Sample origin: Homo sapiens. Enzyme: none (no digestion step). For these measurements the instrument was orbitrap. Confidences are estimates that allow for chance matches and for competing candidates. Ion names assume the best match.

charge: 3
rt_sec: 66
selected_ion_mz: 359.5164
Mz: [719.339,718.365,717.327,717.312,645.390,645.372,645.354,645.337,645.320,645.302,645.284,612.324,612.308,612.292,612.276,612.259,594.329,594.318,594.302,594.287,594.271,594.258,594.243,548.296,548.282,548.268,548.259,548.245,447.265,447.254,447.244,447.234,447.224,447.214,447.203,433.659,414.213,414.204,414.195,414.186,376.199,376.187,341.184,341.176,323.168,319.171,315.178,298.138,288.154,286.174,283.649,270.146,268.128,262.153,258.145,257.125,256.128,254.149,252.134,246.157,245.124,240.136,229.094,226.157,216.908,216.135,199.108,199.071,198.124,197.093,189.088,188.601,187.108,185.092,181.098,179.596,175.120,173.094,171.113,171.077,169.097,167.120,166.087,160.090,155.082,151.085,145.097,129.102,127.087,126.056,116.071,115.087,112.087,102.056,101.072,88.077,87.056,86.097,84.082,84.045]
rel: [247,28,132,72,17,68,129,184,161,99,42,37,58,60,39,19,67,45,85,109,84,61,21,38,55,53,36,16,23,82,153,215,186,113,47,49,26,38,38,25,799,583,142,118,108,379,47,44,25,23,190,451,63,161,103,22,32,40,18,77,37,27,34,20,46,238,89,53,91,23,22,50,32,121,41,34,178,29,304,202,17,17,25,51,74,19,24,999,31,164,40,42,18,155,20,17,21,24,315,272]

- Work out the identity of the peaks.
  84.045,imm(E-18)
84.082,imm(K-17)
102.056,a(1)
112.087,imm(R-17)
151.085,y(3)-18^2+
160.090,y(3)^2+
175.120,y(1)
179.596,y(4)-18^2+
188.601,y(4)^2+
189.088,a(2)
199.071,b(2)-18
245.124,y(2)-17
252.134,int. PTA-18
256.128,b(5)-18^2+
262.153,y(2)
270.146,int. PTA
319.171,y(3)
323.168,y(7)^2+
376.199,y(4)
414.195,b(4)-18
447.234,y(5)
548.282,y(6)
612.292,b(6)-18
645.337,y(7)

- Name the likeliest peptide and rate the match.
  ESSKPTAGGSR
Chance of being right: 0.99